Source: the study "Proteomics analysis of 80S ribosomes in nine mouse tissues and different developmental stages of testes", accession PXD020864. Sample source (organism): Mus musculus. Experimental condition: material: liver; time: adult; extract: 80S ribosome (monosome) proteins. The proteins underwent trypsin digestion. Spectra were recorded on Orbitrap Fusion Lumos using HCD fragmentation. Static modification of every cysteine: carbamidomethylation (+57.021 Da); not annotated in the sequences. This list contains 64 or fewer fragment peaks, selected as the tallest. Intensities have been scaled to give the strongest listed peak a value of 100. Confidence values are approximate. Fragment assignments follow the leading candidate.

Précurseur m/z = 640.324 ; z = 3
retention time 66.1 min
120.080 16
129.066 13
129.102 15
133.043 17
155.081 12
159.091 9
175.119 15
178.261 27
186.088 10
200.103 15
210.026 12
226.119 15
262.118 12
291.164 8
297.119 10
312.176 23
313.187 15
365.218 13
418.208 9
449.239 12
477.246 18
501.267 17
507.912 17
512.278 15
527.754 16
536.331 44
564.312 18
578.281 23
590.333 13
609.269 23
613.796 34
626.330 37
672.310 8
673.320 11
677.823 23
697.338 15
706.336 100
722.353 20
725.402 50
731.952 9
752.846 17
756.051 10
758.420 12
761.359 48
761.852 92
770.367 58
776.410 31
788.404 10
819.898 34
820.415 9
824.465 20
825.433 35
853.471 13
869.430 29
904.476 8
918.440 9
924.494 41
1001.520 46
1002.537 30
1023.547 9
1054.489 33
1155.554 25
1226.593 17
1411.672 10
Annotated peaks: [(1001.520, "y8"), (776.410, "y6"), (477.246, "y4"), (133.043, "immonium C(cam)"), (501.267, "y8(2+)"), (120.080, "immonium F"), (129.102, "y1-H2O"), (590.333, "y5"), (758.420, "b7"), (918.440, "b8"), (159.091, "immonium W"), (291.164, "y3"), (904.476, "y7")]
Plausible peptides: {"IKNFPSACPQWLWGSK": 0.90}
Modifications: only the fixed ones | Intensity explained: 15% | Bond coverage: 7 of 15 | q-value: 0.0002 | Stretches of unproven order: I1-A7, G14-K16